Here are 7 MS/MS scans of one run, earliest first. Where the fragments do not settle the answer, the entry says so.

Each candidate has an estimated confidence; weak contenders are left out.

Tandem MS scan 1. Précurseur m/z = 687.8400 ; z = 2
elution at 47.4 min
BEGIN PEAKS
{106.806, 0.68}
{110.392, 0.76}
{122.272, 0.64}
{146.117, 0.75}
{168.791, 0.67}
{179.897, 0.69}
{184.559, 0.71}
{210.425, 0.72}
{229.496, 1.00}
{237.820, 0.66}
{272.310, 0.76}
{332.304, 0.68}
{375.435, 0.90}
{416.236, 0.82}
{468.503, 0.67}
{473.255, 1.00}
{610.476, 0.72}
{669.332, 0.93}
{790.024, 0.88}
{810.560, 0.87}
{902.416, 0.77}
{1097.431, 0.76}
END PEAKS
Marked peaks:
y8+ 902.416
b2+ 473.255
Putative peptide: (tmt)-QDPPETSESR
Match confidence: tentative, 60%
Runners-up: something else, tentative, 40%

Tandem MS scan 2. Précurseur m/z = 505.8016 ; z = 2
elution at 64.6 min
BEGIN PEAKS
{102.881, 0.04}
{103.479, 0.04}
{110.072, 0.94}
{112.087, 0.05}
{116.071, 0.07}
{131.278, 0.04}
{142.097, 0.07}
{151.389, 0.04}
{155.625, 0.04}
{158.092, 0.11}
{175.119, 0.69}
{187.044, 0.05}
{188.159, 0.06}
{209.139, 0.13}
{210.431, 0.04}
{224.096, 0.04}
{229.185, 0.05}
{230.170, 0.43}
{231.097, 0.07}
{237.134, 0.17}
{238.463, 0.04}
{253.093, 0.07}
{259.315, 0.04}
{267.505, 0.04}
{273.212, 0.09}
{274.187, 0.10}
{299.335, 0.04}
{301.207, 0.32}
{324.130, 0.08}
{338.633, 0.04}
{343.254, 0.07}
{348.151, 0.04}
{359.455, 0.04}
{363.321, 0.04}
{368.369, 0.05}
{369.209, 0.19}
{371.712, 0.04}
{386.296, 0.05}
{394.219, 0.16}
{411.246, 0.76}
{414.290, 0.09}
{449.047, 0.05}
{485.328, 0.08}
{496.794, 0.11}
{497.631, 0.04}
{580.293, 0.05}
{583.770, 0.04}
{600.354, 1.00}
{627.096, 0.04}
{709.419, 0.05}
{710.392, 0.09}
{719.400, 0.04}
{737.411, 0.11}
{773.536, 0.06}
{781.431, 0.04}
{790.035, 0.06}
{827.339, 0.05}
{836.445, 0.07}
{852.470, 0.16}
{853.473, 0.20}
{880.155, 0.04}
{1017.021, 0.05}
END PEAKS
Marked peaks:
y1+ 175.119
y2+ 274.187
y3+ 411.246
y6+ 710.392
b1+ 301.207
b2+ 414.290
b3+ 485.328
b4+ 600.354
b5+ 737.411
b5++ 369.209
y1-NH3+ 158.092
y3-NH3+ 394.219
b5-H2O+ 719.400
a1+ 273.212
a2+ 386.296
a5+ 709.419
parent-H2O++ 496.794
internal-HV-CO 209.139
internal-HV 237.134
internal-DH 253.093
internal-ADH 324.130
Imm-H 110.072
Imm-R-NH3 112.087
intact tag 230.170
Putative peptide: (tmt)-AIADHVR
Match confidence: firm, 98%
Calculated mass: 1009.5872 Da; Intensity explained: 74%; Source protein: Malate dehydrogenase (MDH1, G1SQG5); Location: 249-255; Taxon: Oryctolagus cuniculus; Order taken from the database: none

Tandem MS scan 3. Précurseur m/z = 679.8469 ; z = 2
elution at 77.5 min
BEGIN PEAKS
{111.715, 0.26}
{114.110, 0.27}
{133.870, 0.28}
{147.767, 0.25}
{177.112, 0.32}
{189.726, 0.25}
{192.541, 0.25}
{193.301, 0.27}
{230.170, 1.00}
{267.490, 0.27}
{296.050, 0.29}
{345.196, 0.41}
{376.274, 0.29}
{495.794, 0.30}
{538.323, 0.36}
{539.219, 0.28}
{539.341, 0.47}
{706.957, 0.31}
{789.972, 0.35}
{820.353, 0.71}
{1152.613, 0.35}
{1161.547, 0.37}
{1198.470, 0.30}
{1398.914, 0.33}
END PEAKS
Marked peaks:
y1+ 376.274
y2+ 539.341
b1+ 345.196
b6+ 820.353
intact tag 230.170
Putative peptide: (tmt)-DDTSGDYK(tmt)
Match confidence: good, 90%
Calculated mass: 1357.6767 Da; Intensity explained: 34%; Source protein: Annexin (ANXA5, G1TED6); Location: 302-309; Taxon: Oryctolagus cuniculus; Order taken from the database: D2-D6

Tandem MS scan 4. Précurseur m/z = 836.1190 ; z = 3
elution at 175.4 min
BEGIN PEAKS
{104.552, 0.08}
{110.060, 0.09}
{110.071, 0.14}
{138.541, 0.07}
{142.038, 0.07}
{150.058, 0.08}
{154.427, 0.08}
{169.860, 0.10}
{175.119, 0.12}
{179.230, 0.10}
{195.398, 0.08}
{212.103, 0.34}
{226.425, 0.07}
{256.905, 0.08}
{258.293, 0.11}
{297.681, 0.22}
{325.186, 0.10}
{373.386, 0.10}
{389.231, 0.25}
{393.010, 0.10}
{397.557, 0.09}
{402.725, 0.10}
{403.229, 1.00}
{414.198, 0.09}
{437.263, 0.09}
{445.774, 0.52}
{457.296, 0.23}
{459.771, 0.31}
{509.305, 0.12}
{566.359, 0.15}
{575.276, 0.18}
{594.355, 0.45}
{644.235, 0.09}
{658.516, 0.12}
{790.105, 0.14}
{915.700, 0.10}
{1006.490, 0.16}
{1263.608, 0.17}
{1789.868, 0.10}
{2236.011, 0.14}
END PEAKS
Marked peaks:
y1+ 175.119
y5+ 575.276
y9+ 1006.490
b3+ 457.296
b4+ 594.355
b4++ 297.681
b6++ 403.229
b7++ 459.771
b8++ 509.305
a4+ 566.359
internal-PN 212.103
internal-PNI 325.186
Imm-H 110.071
Putative peptide: (tmt)-VAGHPNIVINNAAGNFISPSER
Match confidence: good, 90%
Calculated mass: 2505.3291 Da; Intensity explained: 52%; Order taken from the database: V1-G3, P5-N6, I9-A13, G14-I17, S18-E21

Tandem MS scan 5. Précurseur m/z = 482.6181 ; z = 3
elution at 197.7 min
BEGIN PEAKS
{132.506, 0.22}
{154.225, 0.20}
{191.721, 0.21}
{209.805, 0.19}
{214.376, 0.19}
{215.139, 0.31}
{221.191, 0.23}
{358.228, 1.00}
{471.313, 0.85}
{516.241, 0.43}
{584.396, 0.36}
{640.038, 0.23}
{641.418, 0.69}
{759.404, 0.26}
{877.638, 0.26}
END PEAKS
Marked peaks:
b1+ 358.228
b2+ 471.313
Putative peptide: (tmt)-QLMEVSQLLR
Match confidence: tentative, 60%
Runners-up: something else, tentative, 40%

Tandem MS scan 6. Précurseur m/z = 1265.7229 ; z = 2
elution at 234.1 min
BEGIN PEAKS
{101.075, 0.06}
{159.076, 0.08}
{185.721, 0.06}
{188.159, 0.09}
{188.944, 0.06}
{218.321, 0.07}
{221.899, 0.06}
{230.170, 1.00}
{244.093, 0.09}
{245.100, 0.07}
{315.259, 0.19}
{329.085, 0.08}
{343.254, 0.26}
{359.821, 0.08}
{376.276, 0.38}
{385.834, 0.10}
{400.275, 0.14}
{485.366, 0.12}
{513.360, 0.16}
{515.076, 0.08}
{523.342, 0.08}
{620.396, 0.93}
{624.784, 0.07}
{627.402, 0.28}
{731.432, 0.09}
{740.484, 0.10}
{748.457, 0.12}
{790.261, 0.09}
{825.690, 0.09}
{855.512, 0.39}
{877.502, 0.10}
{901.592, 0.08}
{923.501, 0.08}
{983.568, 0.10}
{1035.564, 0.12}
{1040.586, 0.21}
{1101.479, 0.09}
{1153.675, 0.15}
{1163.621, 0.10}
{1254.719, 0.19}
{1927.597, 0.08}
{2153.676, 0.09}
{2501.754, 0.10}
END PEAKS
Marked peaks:
y1+ 376.276
y2+ 523.342
y3+ 620.396
y4+ 748.457
y5+ 877.502
y7+ 1035.564
y8+ 1163.621
b1+ 343.254
b2+ 400.275
b3+ 513.360
b4+ 627.402
b5+ 740.484
b6+ 855.512
b7+ 983.568
b8+ 1040.586
b9+ 1153.675
b10+ 1254.719
y4-NH3+ 731.432
a1+ 315.259
a3+ 485.366
internal-SA 159.076
internal-DQ 244.093
intact tag 230.170
Putative peptide: (tmt)-LGLNLDQGLTIQSAEQPFK(tmt)
Match confidence: firm, 99%
Calculated mass: 2529.4208 Da; Intensity explained: 77%; Source protein: NADH dehydrogenase [ubiquinone] iron-sulfur protein 5 (NDUFS5, G1TXG9); Location: 10-28; Taxon: Oryctolagus cuniculus; Order taken from the database: S13-A14

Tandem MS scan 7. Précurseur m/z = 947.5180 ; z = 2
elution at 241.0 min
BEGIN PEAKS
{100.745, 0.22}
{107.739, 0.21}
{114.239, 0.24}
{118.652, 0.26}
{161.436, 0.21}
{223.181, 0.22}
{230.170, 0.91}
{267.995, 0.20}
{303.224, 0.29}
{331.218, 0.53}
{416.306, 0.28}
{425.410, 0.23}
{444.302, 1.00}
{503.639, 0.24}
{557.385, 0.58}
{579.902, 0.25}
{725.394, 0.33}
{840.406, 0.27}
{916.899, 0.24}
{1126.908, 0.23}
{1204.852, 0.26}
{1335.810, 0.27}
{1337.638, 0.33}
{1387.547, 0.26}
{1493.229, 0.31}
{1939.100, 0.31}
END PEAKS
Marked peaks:
y4+ 725.394
y5+ 840.406
y9+ 1337.638
b1+ 331.218
b2+ 444.302
b3+ 557.385
a1+ 303.224
a2+ 416.306
intact tag 230.170
Putative peptide: (tmt)-TIIPWDVDTVC(mmts)K(tmt)
Match confidence: good, 90%
Calculated mass: 1893.0146 Da; Intensity explained: 52%; Source protein: 2-oxoisovalerate dehydrogenase subunit beta, mitochondrial (BCKDHB, A0A5F9C4A1); Location: 324-335; Taxon: Oryctolagus cuniculus; Order taken from the database: P4-V7, T9-K12

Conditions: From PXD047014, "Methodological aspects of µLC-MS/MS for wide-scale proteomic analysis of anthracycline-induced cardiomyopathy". The biological source of the sample is Oryctolagus cuniculus. Sample details: strain: New Zealand White; material: left ventricular myocardium; tmt channels: daunorubicin-treated and saline control, 3 animals each. Proteolytic enzyme: trypsin. The peptide ions were fragmented by HCD; the mass spectrometer was Q Exactive.